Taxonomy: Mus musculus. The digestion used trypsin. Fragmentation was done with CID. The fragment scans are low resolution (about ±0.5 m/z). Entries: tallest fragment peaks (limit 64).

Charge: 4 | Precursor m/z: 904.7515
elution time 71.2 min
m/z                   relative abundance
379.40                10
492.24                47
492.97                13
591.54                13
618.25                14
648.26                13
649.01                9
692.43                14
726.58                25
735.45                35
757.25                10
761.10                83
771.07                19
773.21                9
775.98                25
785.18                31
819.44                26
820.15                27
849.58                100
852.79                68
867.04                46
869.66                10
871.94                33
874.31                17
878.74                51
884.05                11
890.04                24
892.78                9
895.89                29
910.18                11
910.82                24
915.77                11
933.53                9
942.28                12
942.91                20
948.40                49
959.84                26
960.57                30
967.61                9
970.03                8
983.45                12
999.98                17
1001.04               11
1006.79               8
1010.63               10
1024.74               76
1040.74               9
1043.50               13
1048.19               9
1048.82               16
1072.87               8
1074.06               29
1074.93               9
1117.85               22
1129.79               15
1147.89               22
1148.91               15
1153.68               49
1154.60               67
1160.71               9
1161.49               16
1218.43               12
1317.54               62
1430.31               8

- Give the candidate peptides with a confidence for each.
  [+229.1629]-AVK[+229.1629]PEPTNSSVEVSPDIYQQVRDELK[+229.1629] (firm)

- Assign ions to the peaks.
  618.25 is y3, 761.10 is y10(2+), 867.04 is y12(2+), 910.82 is y13(2+), 1024.74 is y15(2+), 1074.06 is y16(2+), 1117.85 is y17(2+), 1161.49 is y18(2+), 1218.43 is y19(2+), 1317.54 is y21(2+), 878.74 is y21(3+), 1430.31 is y23(2+), 379.40 is b3(2+), 983.45 is b5, 492.24 is b5(2+), 591.54 is b7(2+), 735.45 is b10(2+), 785.18 is b11(2+), 849.58 is b12(2+), 942.91 is b14(2+), 1048.82 is b16(2+), 1043.50 is b24(3+), 890.04 is b13-H2O(2+), 933.53 is b14-H2O(2+)

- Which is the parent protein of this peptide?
  DNA-binding protein SATB2 (Satb2, Q8VI24), residues 348 to 373.